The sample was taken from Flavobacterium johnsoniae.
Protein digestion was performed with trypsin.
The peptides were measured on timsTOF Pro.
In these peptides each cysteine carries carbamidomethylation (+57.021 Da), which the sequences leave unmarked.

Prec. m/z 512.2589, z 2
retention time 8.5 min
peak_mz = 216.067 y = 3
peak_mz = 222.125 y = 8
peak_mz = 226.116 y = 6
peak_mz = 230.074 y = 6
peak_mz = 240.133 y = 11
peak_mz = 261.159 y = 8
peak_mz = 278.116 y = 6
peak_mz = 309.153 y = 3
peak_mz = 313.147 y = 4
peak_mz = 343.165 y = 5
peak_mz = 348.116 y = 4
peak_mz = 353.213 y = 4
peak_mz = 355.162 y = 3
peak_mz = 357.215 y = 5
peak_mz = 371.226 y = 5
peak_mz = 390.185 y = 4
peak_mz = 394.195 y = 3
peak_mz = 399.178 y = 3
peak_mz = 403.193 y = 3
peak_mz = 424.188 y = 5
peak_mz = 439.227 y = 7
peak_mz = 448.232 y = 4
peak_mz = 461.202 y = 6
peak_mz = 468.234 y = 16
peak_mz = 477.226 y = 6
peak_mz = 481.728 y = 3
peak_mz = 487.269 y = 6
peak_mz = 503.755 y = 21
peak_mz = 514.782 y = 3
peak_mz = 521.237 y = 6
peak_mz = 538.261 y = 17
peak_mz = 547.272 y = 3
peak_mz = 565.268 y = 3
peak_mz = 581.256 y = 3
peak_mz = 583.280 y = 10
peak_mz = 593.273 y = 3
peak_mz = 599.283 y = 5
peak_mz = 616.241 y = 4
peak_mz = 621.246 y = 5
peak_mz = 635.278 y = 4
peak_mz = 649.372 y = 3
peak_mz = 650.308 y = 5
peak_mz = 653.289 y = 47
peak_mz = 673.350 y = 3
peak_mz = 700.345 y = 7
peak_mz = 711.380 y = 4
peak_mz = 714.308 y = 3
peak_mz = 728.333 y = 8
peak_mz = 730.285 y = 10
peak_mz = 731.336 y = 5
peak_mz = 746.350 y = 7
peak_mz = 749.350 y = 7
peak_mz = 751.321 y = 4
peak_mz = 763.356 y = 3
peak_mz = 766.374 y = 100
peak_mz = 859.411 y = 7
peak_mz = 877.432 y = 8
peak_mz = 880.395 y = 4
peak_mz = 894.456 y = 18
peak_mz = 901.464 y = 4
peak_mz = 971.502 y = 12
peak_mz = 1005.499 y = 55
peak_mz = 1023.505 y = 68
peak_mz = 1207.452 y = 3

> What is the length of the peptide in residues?
Residues: 8.

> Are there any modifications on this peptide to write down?
No, there is none to report.

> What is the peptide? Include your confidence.
EKIDNYNK - high

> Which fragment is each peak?
- 766.37: y6
- 1023.51: precursor
- 653.29: y5
- 503.76: precursor-NH3^2
- 894.46: y7
- 538.26: y4
- 240.13: b2-H2O
- 583.28: b5-NH3
- 877.43: y7-NH3
- 261.16: y2
- 746.35: b6-NH3
- 749.35: y6-NH3
- 859.41: b7-H2O
- 439.23: y7-NH3^2
- 521.24: y4-NH3
- 357.22: int(KID)
- 371.23: b3
- 635.28: y5-H2O
- 353.21: b3-H2O
- 763.36: b6

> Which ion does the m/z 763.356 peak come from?
mz=763.356; ion=b6; description=the first 6 residues (EKIDNY), charge 1+